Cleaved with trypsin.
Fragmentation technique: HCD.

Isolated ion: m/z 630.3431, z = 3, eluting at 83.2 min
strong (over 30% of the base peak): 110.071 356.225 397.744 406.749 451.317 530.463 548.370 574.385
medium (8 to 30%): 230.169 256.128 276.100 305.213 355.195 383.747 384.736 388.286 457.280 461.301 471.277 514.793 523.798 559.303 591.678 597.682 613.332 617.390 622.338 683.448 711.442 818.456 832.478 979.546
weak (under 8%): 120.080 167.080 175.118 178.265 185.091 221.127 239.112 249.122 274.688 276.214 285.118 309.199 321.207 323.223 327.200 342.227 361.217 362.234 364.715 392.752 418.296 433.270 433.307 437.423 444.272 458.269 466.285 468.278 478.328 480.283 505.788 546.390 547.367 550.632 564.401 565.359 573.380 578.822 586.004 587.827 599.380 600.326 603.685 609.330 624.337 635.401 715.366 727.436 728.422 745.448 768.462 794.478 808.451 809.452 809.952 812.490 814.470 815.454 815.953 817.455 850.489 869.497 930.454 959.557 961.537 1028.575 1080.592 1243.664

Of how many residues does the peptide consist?
Length: 11 residues.

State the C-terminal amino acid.
Lysine, written K.

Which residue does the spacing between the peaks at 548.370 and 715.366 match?
The difference is 166.996, which corresponds to serine (S) with phosphorylation, residue mass 166.998.

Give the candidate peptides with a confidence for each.
(tmtpro)-GVLHTFSQS(ph)PK(tmtpro) [firm, 98%]

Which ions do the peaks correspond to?
548.370 is y2; 574.385 is b3; 406.749 is b5++; 356.225 is b4++; 397.744 is b5-H2O++; 110.071 is immonium H; 451.317 is y1; 461.301 is b2; 597.682 is parent-H3PO4+++; 617.390 is y3-H3PO4; 622.338 is b9-H3PO4++; 979.546 is y6-H3PO4; 711.442 is b4; 514.793 is b7-H2O++; 832.478 is y5-H3PO4; 471.277 is b6-H2O++; 305.213 is intact tag; 523.798 is b7++; 683.448 is a4; 1080.592 is y7-H3PO4; 578.822 is b8-H2O++; 480.283 is b6++; 362.234 is b1; 745.448 is y4-H3PO4; 812.490 is b5; 309.199 is y3-H3PO4++; 546.390 is a3; 624.337 is parent-H2O+++; 239.112 is int HT; 221.127 is int TF-CO; 433.307 is a2; 587.827 is b8++; 274.688 is y2++; 249.122 is int TF; 609.330 is y8-H3PO4++; 930.454 is y5; 715.366 is y3; 959.557 is b6; 1243.664 is b9-H3PO4; 794.478 is b5-H2O; 120.080 is immonium F; 1028.575 is b7-H2O

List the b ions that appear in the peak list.
b1, b2, b3, b4, b5, b6, b7 and b8.